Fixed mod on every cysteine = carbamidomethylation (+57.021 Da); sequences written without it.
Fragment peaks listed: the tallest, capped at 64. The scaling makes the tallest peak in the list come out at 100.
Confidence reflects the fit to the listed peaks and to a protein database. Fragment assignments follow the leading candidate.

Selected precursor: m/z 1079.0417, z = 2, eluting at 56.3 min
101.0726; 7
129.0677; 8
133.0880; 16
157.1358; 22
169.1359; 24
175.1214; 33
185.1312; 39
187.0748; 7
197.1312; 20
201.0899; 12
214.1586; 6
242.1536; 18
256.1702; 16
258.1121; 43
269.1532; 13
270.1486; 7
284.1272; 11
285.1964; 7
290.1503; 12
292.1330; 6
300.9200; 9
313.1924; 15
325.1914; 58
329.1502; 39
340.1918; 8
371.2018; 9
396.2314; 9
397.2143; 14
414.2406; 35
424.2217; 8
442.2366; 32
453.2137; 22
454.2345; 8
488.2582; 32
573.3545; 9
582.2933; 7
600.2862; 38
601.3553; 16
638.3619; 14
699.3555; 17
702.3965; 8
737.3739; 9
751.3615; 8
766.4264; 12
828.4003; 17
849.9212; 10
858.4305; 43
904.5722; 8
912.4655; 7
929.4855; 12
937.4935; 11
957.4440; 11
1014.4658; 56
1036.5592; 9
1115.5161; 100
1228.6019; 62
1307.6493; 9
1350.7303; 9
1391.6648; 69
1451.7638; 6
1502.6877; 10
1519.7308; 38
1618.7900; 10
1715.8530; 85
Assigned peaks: 175.1214: y1 +R, 290.1503: y2 +D, 453.2137: y3 +Y, 600.2862: y4 +F, 699.3555: y5 +V, 828.4003: y6 +E, 957.4440: y7 +E, 1014.4658: y8 +G, 1115.5161: y9 +T, 1228.6019: y10 +I, 1391.6648: y11 +Y, 1519.7308: y12 +Q, 1618.7900: y13 +V, 1715.8530: y14 +P, 858.4305: y14^2, 185.1312: b2 +AL, 256.1702: b3 +A, 313.1924: b4 +G, 442.2366: b5 +E, 638.3619: b7 +PV, 766.4264: b8 +Q, 929.4855: b9 +Y, 1502.6877: y12-NH3, 751.3615: y12-H2O^2, 849.9212: y14-NH3^2, 424.2217: b5-H2O, 912.4655: b9-NH3, 157.1358: a2, 285.1964: a4, 414.2406: a5, 129.0677: int. AG, 169.1359: int. PV-CO, 187.0748: int. GE, 197.1312: int. PV, 242.1536: int. LAG, 258.1121: int. AGE, 284.1272: int. GEP, 292.1330: int. QY, 325.1914: int. PVQ, 454.2345: int. EPVQ, 488.2582: int. PVQY, 702.3965: int. PVQYIT, 101.0726: Q immonium
Proposed sequence: ALAGEPVQYITGEEVFYDR
Confidence: 0.99
Calculated mass: 2156.0426 Da; Precursor mass error: +12.2 ppm; Share of listed intensity explained: 83%; Protein: Release factor glutamine methyltransferase (prmC, A0A1D2LSR5); Position in protein: 62-80
Probably co-isolated: MMEANETGGSIVSLSSLGSMR (2+), giving 737.3739: y7, 937.4935: y9, 1036.5592: y10, 1350.7303: y14, 1451.7638: y15

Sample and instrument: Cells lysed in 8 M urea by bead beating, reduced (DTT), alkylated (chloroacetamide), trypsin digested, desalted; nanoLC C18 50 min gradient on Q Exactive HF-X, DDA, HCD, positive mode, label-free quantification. Experimental condition: material: bacterial cells; medium: meat simulation medium; time: exponential growth phase. Proteins were cut into peptides with trypsin. Tandem mass spectra were obtained on Q Exactive HF-X by means of HCD fragmentation.